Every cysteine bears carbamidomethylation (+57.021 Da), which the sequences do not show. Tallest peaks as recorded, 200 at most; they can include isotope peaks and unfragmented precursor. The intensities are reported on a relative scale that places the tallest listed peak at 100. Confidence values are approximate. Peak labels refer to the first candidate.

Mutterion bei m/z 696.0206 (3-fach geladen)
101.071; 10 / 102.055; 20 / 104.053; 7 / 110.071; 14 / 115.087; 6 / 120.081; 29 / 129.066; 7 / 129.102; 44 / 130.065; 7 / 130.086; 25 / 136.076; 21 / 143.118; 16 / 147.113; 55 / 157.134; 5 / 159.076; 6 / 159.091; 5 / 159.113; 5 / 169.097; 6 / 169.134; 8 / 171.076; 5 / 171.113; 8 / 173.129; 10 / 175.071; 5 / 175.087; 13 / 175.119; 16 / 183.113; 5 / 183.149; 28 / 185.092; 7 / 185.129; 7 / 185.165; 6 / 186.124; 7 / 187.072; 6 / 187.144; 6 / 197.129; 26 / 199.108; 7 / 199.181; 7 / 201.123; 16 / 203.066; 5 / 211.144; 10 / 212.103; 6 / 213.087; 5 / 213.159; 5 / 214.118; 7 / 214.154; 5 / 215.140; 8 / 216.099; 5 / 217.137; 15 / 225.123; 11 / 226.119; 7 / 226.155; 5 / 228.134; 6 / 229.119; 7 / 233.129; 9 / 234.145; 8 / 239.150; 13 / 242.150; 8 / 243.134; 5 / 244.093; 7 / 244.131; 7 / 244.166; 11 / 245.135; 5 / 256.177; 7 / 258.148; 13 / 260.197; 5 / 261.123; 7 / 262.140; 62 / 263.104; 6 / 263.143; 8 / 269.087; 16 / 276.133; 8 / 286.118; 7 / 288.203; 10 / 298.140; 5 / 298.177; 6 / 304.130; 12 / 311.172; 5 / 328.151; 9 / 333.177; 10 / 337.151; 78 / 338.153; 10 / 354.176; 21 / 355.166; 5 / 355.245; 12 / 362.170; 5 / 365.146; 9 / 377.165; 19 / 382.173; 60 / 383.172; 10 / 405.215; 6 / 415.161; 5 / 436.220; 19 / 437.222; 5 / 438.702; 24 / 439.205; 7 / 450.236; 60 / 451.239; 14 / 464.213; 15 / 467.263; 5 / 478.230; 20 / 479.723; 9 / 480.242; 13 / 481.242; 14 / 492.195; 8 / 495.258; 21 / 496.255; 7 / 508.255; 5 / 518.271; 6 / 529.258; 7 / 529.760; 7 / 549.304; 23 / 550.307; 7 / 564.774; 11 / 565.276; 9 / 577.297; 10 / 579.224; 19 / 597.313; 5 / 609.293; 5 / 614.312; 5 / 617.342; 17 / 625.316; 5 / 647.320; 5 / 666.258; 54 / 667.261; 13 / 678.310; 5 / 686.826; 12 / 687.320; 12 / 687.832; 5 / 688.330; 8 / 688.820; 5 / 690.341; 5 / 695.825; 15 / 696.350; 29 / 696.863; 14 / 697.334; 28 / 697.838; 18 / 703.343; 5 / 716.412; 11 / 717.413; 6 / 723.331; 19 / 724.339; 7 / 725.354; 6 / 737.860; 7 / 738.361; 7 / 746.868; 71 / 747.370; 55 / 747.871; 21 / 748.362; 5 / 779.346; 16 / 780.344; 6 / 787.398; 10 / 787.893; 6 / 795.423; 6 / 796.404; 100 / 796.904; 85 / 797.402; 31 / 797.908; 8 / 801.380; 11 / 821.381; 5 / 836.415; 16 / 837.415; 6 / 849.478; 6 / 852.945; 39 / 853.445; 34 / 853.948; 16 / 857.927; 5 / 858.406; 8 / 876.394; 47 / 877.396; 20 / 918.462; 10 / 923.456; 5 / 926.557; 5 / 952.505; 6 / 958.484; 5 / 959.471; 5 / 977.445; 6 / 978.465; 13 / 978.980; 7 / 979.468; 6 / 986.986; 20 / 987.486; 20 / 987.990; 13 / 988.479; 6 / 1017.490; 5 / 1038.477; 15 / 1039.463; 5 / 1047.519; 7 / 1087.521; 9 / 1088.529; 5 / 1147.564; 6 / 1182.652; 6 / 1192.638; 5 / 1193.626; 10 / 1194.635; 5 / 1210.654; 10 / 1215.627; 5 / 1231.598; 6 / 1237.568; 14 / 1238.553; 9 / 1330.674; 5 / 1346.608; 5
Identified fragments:
147.113 y_1
262.140 y_2
377.165 y_3
492.195 y_4
579.224 y_5
666.258 y_6
779.346 y_7
876.394 y_8
438.702 y_8^2
977.445 y_9
1237.568 y_11
746.868 y_13^2
796.404 y_14^2
852.945 y_15^2
986.986 y_18^2
382.173 b_4
495.258 b_5
1210.654 b_11
129.102 y_1-18
130.086 y_1-17
244.131 y_2-18
688.820 y_12-17^2
737.860 y_13-18^2
738.361 y_13-17^2
787.398 y_14-18^2
978.465 y_18-17^2
365.146 b_4-17
478.230 b_5-17
577.297 b_6-17
1193.626 b_11-17
183.113 a_2
354.176 a_4
467.263 a_5
690.341 precursor-17^3
171.113 internal TP-28
173.129 internal IS-28
175.071 internal SS
183.149 internal PI-28
185.165 internal LV-28
199.108 internal TP
201.123 internal IS
203.066 internal SD
211.144 internal PI
213.159 internal LV
228.134 internal NL
233.129 internal PY-28
256.177 internal VR
261.123 internal PY
269.087 internal D[Dehydrated]GN
298.177 internal PIS
355.245 internal VVR
362.170 internal PYT
518.271 internal RPYT
136.076 imm. Y
263.143 y_2 M+1
383.172 b_4 M+1
439.205 y_8^2 M+1
667.261 y_6 M+1
747.370 y_13^2 M+1
747.871 y_13^2 M+2
780.344 y_7 M+1
787.893 y_14-18^2 M+1
796.904 y_14^2 M+1
797.402 y_14^2 M+2
797.908 y_14^2 M+3
853.445 y_15^2 M+1
853.948 y_15^2 M+2
877.396 y_8 M+1
987.486 y_18^2 M+1
987.990 y_18^2 M+2
1194.635 b_11-17 M+1
Top candidate: ID[Dehydrated]GNLVVRPYTPISSDDDK
Assignment confidence: moderate, 65%
Precursor neutral mass: 2085.040 Da

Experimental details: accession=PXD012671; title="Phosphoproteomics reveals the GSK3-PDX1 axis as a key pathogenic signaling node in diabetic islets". The study's record names Homo sapiens and Mus musculus. The digestion used trypsin. Fragmentation was carried out by HCD, with Q Exactive as the instrument.